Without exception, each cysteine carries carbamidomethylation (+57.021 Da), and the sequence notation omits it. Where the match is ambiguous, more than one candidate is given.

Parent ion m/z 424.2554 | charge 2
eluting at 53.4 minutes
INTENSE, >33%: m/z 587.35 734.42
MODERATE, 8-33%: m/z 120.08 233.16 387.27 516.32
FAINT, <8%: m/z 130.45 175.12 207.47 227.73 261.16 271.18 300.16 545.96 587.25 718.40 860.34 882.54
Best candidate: LFLVNNK
Reliability: toss-up, 60%
Alternative assignments: another sequence or form [toss-up, 40%]
Neutral mass: 846.496 Da
Ion assignments:
mz,ion
120.08,immonium F
233.16,a2
261.16,b2
587.35,b5
734.42,y6

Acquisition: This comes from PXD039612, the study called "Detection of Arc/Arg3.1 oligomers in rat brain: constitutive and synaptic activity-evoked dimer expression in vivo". The sample was prepared from Rattus norvegicus. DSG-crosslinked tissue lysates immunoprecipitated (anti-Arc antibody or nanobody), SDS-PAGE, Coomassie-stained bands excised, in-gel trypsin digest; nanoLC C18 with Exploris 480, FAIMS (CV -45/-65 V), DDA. The protease used was trypsin. Instrument = Orbitrap Exploris 480; fragmentation = HCD.